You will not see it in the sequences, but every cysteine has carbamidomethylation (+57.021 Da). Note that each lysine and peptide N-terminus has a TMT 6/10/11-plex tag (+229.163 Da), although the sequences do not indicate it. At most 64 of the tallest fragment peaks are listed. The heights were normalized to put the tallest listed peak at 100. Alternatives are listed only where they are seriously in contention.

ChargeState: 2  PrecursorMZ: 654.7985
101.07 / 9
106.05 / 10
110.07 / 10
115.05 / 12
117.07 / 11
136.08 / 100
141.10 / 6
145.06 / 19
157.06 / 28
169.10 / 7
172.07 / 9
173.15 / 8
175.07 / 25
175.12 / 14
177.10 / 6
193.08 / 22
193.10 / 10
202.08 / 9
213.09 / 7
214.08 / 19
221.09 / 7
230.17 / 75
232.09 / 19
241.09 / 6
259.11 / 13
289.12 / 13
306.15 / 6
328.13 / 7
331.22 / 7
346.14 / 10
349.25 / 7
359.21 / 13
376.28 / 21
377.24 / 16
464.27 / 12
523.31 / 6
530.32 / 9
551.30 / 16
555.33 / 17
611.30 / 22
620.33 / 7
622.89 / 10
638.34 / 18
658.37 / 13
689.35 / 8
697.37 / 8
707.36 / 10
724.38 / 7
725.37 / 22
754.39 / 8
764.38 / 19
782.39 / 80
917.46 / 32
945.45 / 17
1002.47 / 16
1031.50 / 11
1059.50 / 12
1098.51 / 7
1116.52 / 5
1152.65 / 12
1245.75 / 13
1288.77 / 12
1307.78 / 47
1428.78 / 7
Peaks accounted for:
- y1+, 106.05
- y2+, 193.08
- b1+, 377.24
- b2+, 464.27
- b3+, 551.30
- b4+, 638.34
- b5+, 725.37
- b6+, 782.39
- b7+, 945.45
- b8+, 1002.47
- b9+, 1059.50
- b10+, 1116.52
- y2-H2O+, 175.07
- y3-H2O+, 232.09
- y4-H2O+, 289.12
- y5-H2O+, 346.14
- b4-H2O+, 620.33
- b5-H2O+, 707.36
- b6-H2O+, 764.38
- b10-H2O+, 1098.51
- a1+, 349.25
- a3+, 523.31
- a5+, 697.37
- a6+, 754.39
- a7+, 917.46
- a9+, 1031.50
- int(GG), 115.05
- int(SG-CO), 117.07
- int(SG), 145.06
- int(GGG), 172.07
- int(GY-CO), 193.10
- int(GGS), 202.08
- int(GY), 221.09
- int(GGGS), 259.11
- Y immonium, 136.08
- tag ion, 230.17
Top candidate: FSSSSGYGGGSS (prob. 99%)
PTMs: only the fixed ones; Error: -0.6 ppm; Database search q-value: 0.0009; Protein: Keratin, type I cytoskeletal 9 (KRT9, P35527); Species: Homo sapiens; Termini: one end was not made by the enzyme

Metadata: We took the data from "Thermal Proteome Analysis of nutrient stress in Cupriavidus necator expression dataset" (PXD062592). This sample is of Cupriavidus necator H16 origin. Experimental condition: strain: H16; material: cells. Cleaved with trypsin. What were the spectra measured on? Q Exactive. The peak lists were processed by MaxQuant, which moves fragments of known charge to their 1+ m/z.